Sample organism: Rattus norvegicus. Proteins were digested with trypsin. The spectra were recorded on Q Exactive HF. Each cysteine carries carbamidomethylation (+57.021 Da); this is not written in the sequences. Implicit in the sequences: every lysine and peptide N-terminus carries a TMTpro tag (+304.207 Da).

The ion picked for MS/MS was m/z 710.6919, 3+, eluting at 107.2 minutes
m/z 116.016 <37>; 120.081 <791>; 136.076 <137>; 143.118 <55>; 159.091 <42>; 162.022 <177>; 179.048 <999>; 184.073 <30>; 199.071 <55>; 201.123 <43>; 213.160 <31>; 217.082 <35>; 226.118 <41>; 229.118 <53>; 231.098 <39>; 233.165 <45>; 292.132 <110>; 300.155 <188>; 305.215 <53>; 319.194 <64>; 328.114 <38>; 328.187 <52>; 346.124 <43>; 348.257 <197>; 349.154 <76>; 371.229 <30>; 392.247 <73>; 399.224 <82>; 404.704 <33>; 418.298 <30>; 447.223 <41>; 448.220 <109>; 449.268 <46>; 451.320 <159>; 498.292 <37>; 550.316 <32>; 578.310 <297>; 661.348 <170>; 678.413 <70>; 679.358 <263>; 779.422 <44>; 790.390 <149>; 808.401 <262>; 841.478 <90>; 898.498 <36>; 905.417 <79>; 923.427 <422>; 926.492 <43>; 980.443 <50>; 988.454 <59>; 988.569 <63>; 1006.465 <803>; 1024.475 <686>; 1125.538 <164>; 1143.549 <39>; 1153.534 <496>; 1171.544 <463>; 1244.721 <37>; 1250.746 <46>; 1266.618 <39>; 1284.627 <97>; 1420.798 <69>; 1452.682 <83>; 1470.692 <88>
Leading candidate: SGETEDTFIADLVVGLC
Probability correct: 0.99
Precursor error: +0.7 ppm; Explained intensity: 80%; Backbone bonds with an ion: 14 of 16; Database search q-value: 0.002; Neutral mass: 2129.054 Da; Termini: one end was not made by the enzyme
Peak labels: 120.081 = immonium F | 179.048 = y1 | 199.071 = internal-DT-18 | 201.123 = internal-DL-28 | 213.160 = internal-LV | 217.082 = internal-DT | 229.118 = internal-DL | 231.098 = internal-ET | 292.132 = y2 | 300.155 = internal-IAD | 305.215 = cleaved tag | 328.114 = internal-TED-18 | 328.187 = internal-DLV | 346.124 = internal-TED | 349.154 = y3 | 392.247 = b1 | 399.224 = internal-ADLV | 447.223 = internal-FIAD | 448.220 = y4 | 449.268 = b2 | 550.316 = a3 | 578.310 = b3 | 661.348 = b4-18 | 679.358 = b4 | 790.390 = b5-18 | 808.401 = b5 | 905.417 = b6-18 | 923.427 = b6 | 1006.465 = b7-18 | 1024.475 = b7 | 1143.549 = a8 | 1153.534 = b8-18 | 1171.544 = b8 | 1266.618 = b9-18 | 1284.627 = b9 | 1452.682 = b11-18 | 1470.692 = b11